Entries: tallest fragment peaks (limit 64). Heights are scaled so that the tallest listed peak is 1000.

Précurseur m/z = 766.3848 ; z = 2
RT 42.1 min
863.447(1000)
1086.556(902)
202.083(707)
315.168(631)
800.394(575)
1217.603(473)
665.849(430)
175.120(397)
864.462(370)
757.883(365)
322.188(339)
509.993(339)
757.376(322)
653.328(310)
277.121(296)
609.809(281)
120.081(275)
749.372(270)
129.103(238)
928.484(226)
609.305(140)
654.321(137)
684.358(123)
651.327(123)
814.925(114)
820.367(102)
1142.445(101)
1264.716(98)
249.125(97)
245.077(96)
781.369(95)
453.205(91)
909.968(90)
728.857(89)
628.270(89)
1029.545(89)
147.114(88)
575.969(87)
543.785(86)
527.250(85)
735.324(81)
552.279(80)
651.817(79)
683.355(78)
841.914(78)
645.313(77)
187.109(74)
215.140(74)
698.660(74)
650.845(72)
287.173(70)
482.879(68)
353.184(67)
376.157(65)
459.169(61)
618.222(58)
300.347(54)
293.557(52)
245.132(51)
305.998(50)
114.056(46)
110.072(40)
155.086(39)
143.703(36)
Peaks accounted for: 120.08 (Imm-F) | 175.12 (y1) | 202.08 (b2) | 245.13 (int LM) | 249.13 (int FT) | 287.17 (a3) | 315.17 (b3) | 543.79 (y9(2+)) | 552.28 (y4) | 609.31 (y10(2+)) | 653.33 (y5) | 665.85 (y11(2+)) | 757.38 (prec-18(2+)) | 757.88 (prec-18(2+) M+1) | 800.39 (y6) | 928.48 (y7) | 1029.55 (y8) | 1086.56 (y9) | 1217.60 (y10)
Sequence: SNLMGTKFTVYDR (99%)
PTMs: none
Precursor mass error: +3.3 ppm
Explained intensity: 51%
Bond coverage: 9 of 12
Source protein: Tubby-related protein 3 (TULP3, O75386)
Order not shown by the fragments: S1-N2, V10-D12

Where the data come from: Sample: Homo sapiens. Digestion was done with trypsin. How were the ions fragmented? By HCD.